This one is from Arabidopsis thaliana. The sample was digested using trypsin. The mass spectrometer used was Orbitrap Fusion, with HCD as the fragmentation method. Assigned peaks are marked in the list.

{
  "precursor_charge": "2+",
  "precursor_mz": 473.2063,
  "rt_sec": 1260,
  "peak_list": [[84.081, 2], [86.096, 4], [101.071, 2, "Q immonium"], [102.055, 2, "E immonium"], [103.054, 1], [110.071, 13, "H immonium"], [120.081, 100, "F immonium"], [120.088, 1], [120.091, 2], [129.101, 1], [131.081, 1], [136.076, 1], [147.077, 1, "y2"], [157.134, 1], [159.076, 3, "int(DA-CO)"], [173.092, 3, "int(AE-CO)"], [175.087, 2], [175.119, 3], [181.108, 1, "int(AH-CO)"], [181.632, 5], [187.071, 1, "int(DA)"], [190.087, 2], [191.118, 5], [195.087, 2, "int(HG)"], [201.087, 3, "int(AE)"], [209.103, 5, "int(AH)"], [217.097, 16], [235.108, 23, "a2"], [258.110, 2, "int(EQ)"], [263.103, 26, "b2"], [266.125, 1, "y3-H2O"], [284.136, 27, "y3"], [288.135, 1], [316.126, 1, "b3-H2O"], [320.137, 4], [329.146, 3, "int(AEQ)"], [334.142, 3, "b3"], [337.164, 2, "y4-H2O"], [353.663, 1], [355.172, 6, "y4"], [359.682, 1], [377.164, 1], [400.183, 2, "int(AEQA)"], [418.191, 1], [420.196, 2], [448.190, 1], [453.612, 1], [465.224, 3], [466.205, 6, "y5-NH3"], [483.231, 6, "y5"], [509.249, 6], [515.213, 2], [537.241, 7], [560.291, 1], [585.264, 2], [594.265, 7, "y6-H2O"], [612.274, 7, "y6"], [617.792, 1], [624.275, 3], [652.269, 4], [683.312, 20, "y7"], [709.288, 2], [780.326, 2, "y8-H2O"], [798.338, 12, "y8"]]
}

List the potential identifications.
FDAEQAHGA, firm

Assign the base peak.
The ion at m/z 120.081 is F immonium, corresponding to the immonium ion of phenylalanine.

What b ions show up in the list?
b2 and b3.